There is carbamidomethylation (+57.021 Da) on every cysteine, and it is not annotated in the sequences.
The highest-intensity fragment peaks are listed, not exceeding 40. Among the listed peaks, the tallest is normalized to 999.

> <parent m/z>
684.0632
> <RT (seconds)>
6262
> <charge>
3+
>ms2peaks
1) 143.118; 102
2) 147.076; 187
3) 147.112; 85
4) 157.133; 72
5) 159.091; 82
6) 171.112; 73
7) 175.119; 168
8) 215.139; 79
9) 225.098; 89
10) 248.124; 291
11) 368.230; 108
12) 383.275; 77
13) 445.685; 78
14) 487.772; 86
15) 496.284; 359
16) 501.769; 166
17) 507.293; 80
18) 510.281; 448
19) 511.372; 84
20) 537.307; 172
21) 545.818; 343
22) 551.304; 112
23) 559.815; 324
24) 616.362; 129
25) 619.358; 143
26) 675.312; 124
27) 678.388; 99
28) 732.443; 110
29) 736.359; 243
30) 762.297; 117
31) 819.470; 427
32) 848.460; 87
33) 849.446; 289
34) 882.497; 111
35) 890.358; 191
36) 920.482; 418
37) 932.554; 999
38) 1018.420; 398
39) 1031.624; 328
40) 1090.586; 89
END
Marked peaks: y1 175.12, y3-NH3 368.23, b3 383.28, b8-NH3²⁺ 501.77, b8²⁺ 510.28, b4 511.37, b9-NH3²⁺ 551.30, b9²⁺ 559.82, b10²⁺ 616.36, y5 619.36, precursor-NH3³⁺ 678.39, y6 732.44, y7 819.47, b7 882.50, y8 932.55, y9 1031.62
Interpretation: RIIKPCNHVLSLSFPIR, probability 99%
PTMs: only the fixed ones
Elemental formula: C93H156N28O22S
Calculated monoisotopic mass: 2049.1670 Da
Error: +0.4 ppm
Matched intensity: 48%
Bond coverage: 9 of 16
Source protein: Glutamate dehydrogenase 1, mitochondrial (Glud1, P26443)
Peptide ends: one end was not made by the enzyme
Stretches of unproven order: R1-I3, P5-N7, S13-I16

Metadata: Sampled organism(s): Mus musculus. Sample details: genotype: wild type. Proteins were digested with trypsin. These are HCD spectra acquired on Q Exactive Plus.